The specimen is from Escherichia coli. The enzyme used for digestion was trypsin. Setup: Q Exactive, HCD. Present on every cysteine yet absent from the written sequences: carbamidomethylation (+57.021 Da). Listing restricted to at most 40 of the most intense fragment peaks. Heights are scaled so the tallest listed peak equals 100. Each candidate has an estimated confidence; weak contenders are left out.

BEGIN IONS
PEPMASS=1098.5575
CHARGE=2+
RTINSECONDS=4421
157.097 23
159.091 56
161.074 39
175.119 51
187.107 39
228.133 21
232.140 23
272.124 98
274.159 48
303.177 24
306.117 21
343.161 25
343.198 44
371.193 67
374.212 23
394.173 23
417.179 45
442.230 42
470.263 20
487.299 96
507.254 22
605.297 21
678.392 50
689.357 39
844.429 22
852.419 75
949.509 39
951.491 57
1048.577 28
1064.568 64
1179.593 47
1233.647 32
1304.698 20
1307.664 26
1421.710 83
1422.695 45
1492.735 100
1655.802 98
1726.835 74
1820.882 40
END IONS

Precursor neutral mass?
Using (m/z − 1.00728) × 2, the mass is 2195.100 Da.

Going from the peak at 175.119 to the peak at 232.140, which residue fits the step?
It works out to 57.021, which fits glycine (G) (residue mass 57.021).

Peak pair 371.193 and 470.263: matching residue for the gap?
The gap amounts to 99.070; the matching residue is valine (V) at residue mass 99.068.

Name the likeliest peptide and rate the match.
GVDVVAYANQDLVYSDLAAGR
ID confidence: fairly confident

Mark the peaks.
157.097 b(2) | 175.119 y(1) | 232.140 y(2) | 272.124 b(3) | 303.177 y(3) | 343.198 a(4) | 371.193 b(4) | 374.212 y(4) | 470.263 b(5) | 487.299 y(5) | 689.357 y(7) | 852.419 y(8) | 951.491 y(9) | 1064.568 y(10) | 1179.593 y(11) | 1307.664 y(12) | 1421.710 y(13) | 1492.735 y(14) | 1655.802 y(15) | 1726.835 y(16)

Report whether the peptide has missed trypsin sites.
The peptide contains none.